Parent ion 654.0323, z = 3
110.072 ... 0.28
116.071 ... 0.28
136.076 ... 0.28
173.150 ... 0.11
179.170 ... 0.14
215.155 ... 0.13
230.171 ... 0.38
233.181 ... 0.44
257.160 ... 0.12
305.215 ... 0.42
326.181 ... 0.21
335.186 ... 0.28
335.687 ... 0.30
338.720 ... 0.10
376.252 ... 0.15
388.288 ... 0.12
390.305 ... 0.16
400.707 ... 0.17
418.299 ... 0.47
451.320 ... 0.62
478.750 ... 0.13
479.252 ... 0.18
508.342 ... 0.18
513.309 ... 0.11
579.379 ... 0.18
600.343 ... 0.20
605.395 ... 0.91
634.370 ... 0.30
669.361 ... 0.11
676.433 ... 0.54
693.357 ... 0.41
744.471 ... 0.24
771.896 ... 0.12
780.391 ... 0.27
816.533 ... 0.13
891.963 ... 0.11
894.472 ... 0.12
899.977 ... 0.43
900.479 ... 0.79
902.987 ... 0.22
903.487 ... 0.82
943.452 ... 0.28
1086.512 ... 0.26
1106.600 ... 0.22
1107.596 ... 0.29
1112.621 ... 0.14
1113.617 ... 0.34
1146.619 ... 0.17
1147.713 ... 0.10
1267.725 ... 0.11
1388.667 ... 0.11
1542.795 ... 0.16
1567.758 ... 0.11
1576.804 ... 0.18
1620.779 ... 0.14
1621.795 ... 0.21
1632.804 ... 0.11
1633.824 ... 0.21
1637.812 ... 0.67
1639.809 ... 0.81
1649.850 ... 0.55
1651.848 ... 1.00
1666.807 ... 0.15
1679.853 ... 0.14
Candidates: {"(tmtpro)-LC(cam)DSYE(me)IRPGK(tmtpro)": "good, 90%"}
Molecular formula: C74[13C]14H144N18[15N]4O25S
Mass error: +0.3 ppm
Protein: Heterogeneous nuclear ribonucleoprotein R (HNRNPR, O43390)
Location: 225-235
Species: Homo sapiens
Observed mass: 1959.075 Da
Annotated peaks:
m/z 136.076: imm Y
m/z 305.215: intact tag
m/z 390.305: a1
m/z 418.299: b1
m/z 451.320: y1
m/z 508.342: y2
m/z 605.395: y3
m/z 634.370: y8 2+
m/z 693.357: b3
m/z 744.471: y4-NH3
m/z 771.896: y10 2+
m/z 780.391: b4
m/z 943.452: b5
m/z 1086.512: b6
m/z 1267.725: y8
m/z 1542.795: y10

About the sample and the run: This sample is of Homo sapiens origin. Recorded for this sample: material: cells; health: childhood B cell precursor acute lymphoblastic leukemia; extract: soluble protein after heat treatment; fraction: 56. Protease for the digest: trypsin. The spectra come from Q Exactive HF, and fragmentation was by HCD.